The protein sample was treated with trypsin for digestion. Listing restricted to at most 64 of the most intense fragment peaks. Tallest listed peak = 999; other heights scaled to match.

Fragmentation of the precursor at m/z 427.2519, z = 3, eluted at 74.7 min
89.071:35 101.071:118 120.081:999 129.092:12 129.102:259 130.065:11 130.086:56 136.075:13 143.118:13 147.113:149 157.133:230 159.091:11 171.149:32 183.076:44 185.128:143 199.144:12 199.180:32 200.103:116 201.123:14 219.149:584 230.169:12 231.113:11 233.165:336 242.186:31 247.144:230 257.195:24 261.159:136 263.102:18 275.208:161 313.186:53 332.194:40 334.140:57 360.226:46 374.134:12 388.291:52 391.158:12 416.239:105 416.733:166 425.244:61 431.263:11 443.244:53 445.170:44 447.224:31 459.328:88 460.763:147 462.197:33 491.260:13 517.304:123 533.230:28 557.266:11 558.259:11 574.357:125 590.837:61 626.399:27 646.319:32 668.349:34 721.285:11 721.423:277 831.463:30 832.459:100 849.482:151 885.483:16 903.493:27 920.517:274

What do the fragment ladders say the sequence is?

Precursor m/z 427.2519 at 3+ works out to 1278.734 Da neutral mass.

Starting from water plus a proton (19.018), the y series reads from the C-terminus:
y1 147.113: +128.095 = K
y2 275.208: +128.095 = K
y3 388.291: +113.083 = L/I
y4 459.328: +71.037 = A
y5 574.357: +115.029 = D
y6 721.423: +147.066 = F
y7 849.482: +128.059 = Q
y8 920.517: +71.035 = A
MH+ minus the last y ion: 359.22 = an unread stretch

In the b series, reading runs from the N-terminus and begins at a proton (1.007):
b2 247.144: +246.137 = a gap, perhaps F + V
b3 360.226: +113.082 = L/I
b4 431.263: +71.037 = A

Partial sequence: (246.137 Da)LAQFDALKK. Leu and Ile weigh the same, so both are written L.

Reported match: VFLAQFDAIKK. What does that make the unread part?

VF accounts for the 246.137 gap (calc. 246.137).
Its calculated mass is 1278.734 Da, and the precursor gives 1278.734.

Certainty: confident
Peak annotations: {"imm. F": 120.081, "a2": 219.149, "internal FL-CO": 233.165, "y6": 721.423, "y8": 920.517, "y1-H2O": 129.102, "internal LA-CO": 157.133, "b2": 247.144, "y7-NH3++": 416.733, "y2": 275.208, "y7": 849.482, "y1": 147.113, "y8++": 460.763, "internal LA": 185.128, "internal FL": 261.159, "y5": 574.357, "y9++": 517.304, "imm. Q": 101.071, "internal AQ": 200.103, "y7-H2O++": 416.239, "y7-NH3": 832.459, "y4": 459.328, "y7++": 425.244, "y10++": 590.837, "internal FDA": 334.140, "y1-NH3": 130.086, "internal LAQ": 313.186, "y3": 388.291, "b3": 360.226, "internal FLA": 332.194, "internal AQFD": 462.197, "internal IK": 242.186, "internal FDAI": 447.224, "y7-H2O": 831.463, "y8-NH3": 903.493, "y2-H2O": 257.195, "internal FD": 263.102, "internal QFD": 391.158, "y4++": 230.169, "b4": 431.263}